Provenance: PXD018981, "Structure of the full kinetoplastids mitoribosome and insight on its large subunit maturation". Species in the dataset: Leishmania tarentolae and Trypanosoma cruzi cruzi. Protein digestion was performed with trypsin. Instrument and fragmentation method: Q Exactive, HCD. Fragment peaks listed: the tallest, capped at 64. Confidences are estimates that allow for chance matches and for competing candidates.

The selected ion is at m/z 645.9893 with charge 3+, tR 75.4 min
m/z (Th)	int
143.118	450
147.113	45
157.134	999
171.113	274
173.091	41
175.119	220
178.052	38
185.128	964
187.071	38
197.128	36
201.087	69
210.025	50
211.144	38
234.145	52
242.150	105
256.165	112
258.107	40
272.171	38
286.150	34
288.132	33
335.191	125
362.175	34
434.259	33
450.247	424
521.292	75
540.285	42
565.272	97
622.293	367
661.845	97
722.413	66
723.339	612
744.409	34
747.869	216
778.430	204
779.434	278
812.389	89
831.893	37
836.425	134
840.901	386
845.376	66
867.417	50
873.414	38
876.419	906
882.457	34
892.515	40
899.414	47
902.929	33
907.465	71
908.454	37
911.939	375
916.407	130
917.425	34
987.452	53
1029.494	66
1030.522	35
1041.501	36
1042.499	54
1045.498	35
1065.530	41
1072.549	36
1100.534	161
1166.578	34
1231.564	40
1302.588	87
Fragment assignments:
ion	m/z
a2	157.13
b2	185.13
y17 2+	876.42
y6	723.34
y3	450.25
y16 2+	840.90
y18 2+	911.94
y5	622.29
y1	175.12
y14 2+	747.87
b12	1100.53
y7	836.43
b3	256.17
y4	565.27
y12 2+	661.85
y15 2+	812.39
y8	907.47
b11	1029.49
y17-H2O 2+	867.42
TA internal	173.09
y10	1065.53
AGE internal	258.11
GE internal	187.07
y16-H2O 2+	831.89
y2-NH3	286.15
y11	1166.58
y6 2+	362.18
y18-H2O 2+	902.93
Proposed sequence: LAAGEGDRTGTAITGDFQR
Match confidence: 0.99
Alternative assignments: none close
Mods: none
Chemical formula: C80H130N26O30
Calculated mass: 1934.9446 Da
Bond coverage: 15 of 18
From protein: Uncharacterized protein (LtaPh_2719700, A0A640KKQ5)
Position in protein: 938-956
Species: Leishmania tarentolae
Observed mass: 1934.946 Da
Likely also present: GLAENEKNANIGSLSVTSK, 3+, precursor 644.67. Ions: y1 147.11, b2 171.11, y2 234.15, b3 242.15, y3 335.19, y4 434.26, y5 521.29, y8 778.43, b10 1041.50